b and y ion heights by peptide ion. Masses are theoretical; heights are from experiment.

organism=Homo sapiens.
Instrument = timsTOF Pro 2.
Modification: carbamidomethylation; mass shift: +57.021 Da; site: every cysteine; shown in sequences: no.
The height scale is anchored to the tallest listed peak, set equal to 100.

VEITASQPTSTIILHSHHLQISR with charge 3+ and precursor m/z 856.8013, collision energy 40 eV
1340.755 <9> (y11+)
1227.671 <18> (y10+)
1170.643 <34> (y21++)
1114.586 <38> (y9+)
1114.101 <50> (y20++)
1063.577 <21> (y19++)
1028.058 <89> (y18++)
984.542 <38> (y17++)
977.528 <78> (y8+)
920.513 <100> (y16++)
890.495 <46> (y7+)
821.463 <30> (y14++)
753.437 <37> (y6+)
729.378 <15> (b7+)
727.423 <69> (y12++)
670.881 <4> (y11++)
614.339 <53> (y10++)
601.319 <51> (b6+)
514.287 <26> (b5+)
443.250 <31> (b4+)
342.202 <48> (b3+)
262.151 <44> (y2+)
229.118 <48> (b2+)

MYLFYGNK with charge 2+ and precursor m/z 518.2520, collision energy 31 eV
904.456 <37> (y7+)
741.393 <100> (y6+)
628.309 <67> (y5+)
555.264 <12> (b4+)
481.241 <66> (y4+)
408.195 <19> (b3+)
318.177 <33> (y3+)
295.111 <25> (b2+)
261.156 <25> (y2+)

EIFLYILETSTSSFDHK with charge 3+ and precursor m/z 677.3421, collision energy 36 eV
1364.669 <31> (y12+)
1251.585 <63> (y11+)
1138.501 <53> (y10+)
1009.458 <47> (y9+)
908.411 <44> (y8+)
894.446 <45> (y15++)
892.518 <19> (b7+)
821.379 <32> (y7+)
820.912 <37> (y14++)
779.434 <47> (b6+)
764.370 <58> (y13++)
720.331 <23> (y6+)
682.838 <55> (y12++)
666.350 <23> (b5+)
633.299 <47> (y5+)
626.296 <100> (y11++)
569.754 <50> (y10++)
546.267 <6> (y4+)
505.233 <47> (y9++)
503.286 <35> (b4+)
454.709 <51> (y8++)
399.199 <69> (y3+)
390.202 <35> (b3+)
284.172 <75> (y2+)
243.134 <33> (b2+)

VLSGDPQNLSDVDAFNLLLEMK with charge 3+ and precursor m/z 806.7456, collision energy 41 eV
1193.623 <48> (y10+)
1126.537 <34> (b11+)
1007.559 <40> (y8+)
861.443 <70> (y15++)
860.491 <40> (y7+)
811.394 <45> (b8+)
746.448 <85> (y6+)
704.363 <38> (y12++)
697.352 <41> (b7+)
569.293 <64> (b6+)
520.280 <44> (y4+)
407.196 <83> (y3+)
300.192 <100> (b3+)

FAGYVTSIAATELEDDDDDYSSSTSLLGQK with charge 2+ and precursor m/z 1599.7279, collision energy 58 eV
1211.594 <82> (b12+)
1007.537 <31> (y10+)
981.504 <100> (b10+)
920.505 <23> (y9+)
910.467 <100> (b9+)
839.430 <80> (b8+)
639.314 <61> (b6+)

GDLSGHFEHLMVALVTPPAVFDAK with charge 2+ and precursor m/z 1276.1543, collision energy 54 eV
1093.506 <78> (b10+)
1044.572 <60> (y10+)
980.422 <73> (b9+)
945.504 <23> (y9+)
844.456 <56> (y8+)
843.363 <9> (b8+)
747.404 <100> (y7+)

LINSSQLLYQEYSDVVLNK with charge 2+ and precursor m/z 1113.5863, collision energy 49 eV
1357.663 <100> (y11+)
1194.600 <51> (y10+)
1160.631 <97> (b10+)
1066.542 <11> (y9+)
1032.572 <51> (b9+)
937.499 <71> (y8+)
869.509 <47> (b8+)
774.436 <66> (y7+)
756.425 <91> (b7+)
687.404 <76> (y6+)
643.341 <53> (b6+)
515.282 <97> (b5+)
473.308 <75> (y4+)
428.250 <67> (b4+)
374.240 <75> (y3+)

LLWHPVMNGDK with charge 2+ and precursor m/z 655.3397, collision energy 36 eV
1196.588 <7> (y10+)
1163.567 <15> (b10+)
1083.504 <15> (y9+)
1048.540 <14> (b9+)
897.425 <16> (y8+)
877.475 <21> (b7+)
760.366 <100> (y7+)
746.435 <17> (b6+)
663.313 <17> (y6+)
564.245 <16> (y5+)
550.314 <23> (b4+)
413.255 <14> (b3+)
319.161 <32> (y3+)
227.175 <20> (b2+)

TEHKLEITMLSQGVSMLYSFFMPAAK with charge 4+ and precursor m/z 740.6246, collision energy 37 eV
1392.669 <28> (y12+)
1283.666 <12> (b11+)
1232.620 <25> (y22++)
1196.634 <36> (b10+)
1174.597 <39> (y10+)
1148.571 <73> (b20++)
1083.550 <20> (b9+)
1075.037 <44> (b19++)
1061.512 <58> (y9+)
1055.015 <5> (y19++)
1031.521 <50> (b18++)
952.510 <32> (b8+)
949.989 <62> (b17++)
898.449 <100> (y8+)
893.447 <55> (b16++)
851.462 <33> (b7+)
827.927 <54> (b15++)
811.417 <96> (y7+)
784.411 <31> (b14++)
738.378 <12> (b6+)
734.877 <36> (b13++)
706.366 <82> (b12++)
664.349 <88> (y6+)
653.322 <46> (y11++)
642.337 <90> (b11++)
609.336 <62> (b5+)
598.821 <65> (b10++)
542.279 <68> (b9++)
517.280 <59> (y5+)
496.251 <67> (b4+)
476.759 <79> (b8++)
426.235 <38> (b7++)
406.212 <76> (y7++)
386.240 <51> (y4+)
369.693 <46> (b6++)
368.156 <48> (b3+)
289.187 <59> (y3+)
231.098 <49> (b2+)